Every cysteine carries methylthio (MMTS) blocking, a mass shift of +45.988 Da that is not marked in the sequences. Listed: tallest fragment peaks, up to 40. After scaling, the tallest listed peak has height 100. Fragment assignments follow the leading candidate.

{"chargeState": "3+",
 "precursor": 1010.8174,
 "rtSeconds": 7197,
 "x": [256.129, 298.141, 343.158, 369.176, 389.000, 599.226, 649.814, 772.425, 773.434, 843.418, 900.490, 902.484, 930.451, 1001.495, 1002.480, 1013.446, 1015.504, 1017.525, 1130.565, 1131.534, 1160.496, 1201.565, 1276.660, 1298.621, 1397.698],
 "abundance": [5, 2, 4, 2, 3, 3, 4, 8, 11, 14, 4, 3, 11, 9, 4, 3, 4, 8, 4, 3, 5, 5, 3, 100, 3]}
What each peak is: y7 = 843.418, y8 +S = 930.451, y9 +A = 1001.495, y11 +AE = 1201.565, y12 +P = 1298.621, y12++ = 649.814, y13 +V = 1397.698, b11 = 1160.496, b10-H2O = 1013.446, internal ASP = 256.129, internal PAE = 298.141, internal PAEA = 369.176
Match: ANDQSTAETIELSTATVPAEASPVEDEVR [90%]
Monoisotopic mass: 3029.4313 Da; Precursor mass error: -0.3 ppm; Explained intensity: 72%; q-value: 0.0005; Protein: General transcriptional corepressor CYC8 (CYC8, P14922); Position in protein: 845-873; Stretches of unproven order: A1-E11, L12-T16, A19-E20, P23-R29

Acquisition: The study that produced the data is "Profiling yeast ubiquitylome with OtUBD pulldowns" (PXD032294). The sample was obtained from Saccharomyces cerevisiae. Experimental condition: material: whole cell lysate, affinity pulldown eluate; medium: YPD; time: mid-exponential phase. The protease used was trypsin. Instrument of acquisition: Q Exactive.